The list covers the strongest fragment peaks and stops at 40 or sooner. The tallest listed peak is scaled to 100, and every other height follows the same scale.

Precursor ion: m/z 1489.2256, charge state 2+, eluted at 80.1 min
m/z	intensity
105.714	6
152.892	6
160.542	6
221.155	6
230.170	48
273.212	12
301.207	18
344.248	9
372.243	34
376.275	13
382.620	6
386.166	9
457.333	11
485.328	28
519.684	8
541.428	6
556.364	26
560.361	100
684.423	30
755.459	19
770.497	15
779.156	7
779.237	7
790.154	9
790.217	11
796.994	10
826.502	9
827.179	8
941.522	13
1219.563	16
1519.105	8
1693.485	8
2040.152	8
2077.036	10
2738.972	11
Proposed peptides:
  (+229.16)-AALAQAADC(+45.99)EVEQWDSDEPIPSK(+229.16), probability 99%
Molecular formula: C122[13C]8H203N29[15N]2O44S2
Precursor error: +3.9 ppm
Bond coverage: 12 of 22
Protein match: Glyoxylate reductase/hydroxypyruvate reductase (GRHPR, G1SS85)
Position in protein: 146-168
Precursor neutral mass: 2976.437 Da
Order not fixed by the main ion series: C9-E10, V11-E18, P19-I20, P21-S22
Fragment ions:
560.361: y3
230.170: intact tag
372.243: b2
684.423: b5
485.328: b3
556.364: b4
755.459: b6
301.207: b1
1219.563: b10
770.497: y5
376.275: y1
941.522: b8
273.212: a1
457.333: a3
826.502: b7
344.248: a2
386.166: int. QAAD

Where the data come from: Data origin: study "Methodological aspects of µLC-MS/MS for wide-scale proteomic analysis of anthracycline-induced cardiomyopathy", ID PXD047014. organism=Oryctolagus cuniculus. Experimental condition: strain: New Zealand White; material: left ventricular myocardium; tmt channels: daunorubicin-treated and saline control, 3 animals each. Digestion was done with trypsin. MS/MS on Q Exactive, fragmentation by HCD.